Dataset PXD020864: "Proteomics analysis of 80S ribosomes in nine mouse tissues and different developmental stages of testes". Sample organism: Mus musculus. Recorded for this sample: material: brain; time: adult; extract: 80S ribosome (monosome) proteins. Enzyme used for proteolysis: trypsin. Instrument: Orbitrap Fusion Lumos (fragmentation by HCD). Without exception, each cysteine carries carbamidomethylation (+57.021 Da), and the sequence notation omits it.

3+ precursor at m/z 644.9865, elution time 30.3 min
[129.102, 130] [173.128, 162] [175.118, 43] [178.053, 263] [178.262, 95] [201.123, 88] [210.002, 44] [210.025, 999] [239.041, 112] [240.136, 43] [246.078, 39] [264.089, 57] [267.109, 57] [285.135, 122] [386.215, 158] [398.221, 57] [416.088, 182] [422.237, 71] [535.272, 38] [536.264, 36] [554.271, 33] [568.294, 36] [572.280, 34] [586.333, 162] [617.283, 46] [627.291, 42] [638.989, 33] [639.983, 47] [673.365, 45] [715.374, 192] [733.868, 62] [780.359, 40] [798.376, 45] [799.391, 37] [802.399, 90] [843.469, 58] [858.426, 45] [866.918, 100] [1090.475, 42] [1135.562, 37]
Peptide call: TVEHMTVYEKESIPNR, probability 0.99
Molecular formula: C83H133N23O28S
Calculated mass: 1931.9411 Da
Precursor error: -1.8 ppm
Share of listed intensity explained: 34%
Cleavages seen: 9 of 15
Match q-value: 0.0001
Protein match: Glycerophosphocholine cholinephosphodiesterase ENPP6 (Enpp6, Q8BGN3)
Location: 292-307
Order taken from the database: T1-V2, M5-V7, Y8-E9, S12-I13, P14-N15
Ion assignments: 173.13 -> a2+, 175.12 -> y1+, 201.12 -> b2+, 386.22 -> y3+, 422.24 -> y7++, 568.29 -> y9++, 586.33 -> y5+, 638.99 -> p-H2O+++, 715.37 -> y6+, 733.87 -> y12++, 798.38 -> b7+, 802.40 -> y13++, 843.47 -> y7+, 866.92 -> y14++, 1090.48 -> b9+, 1135.56 -> y9+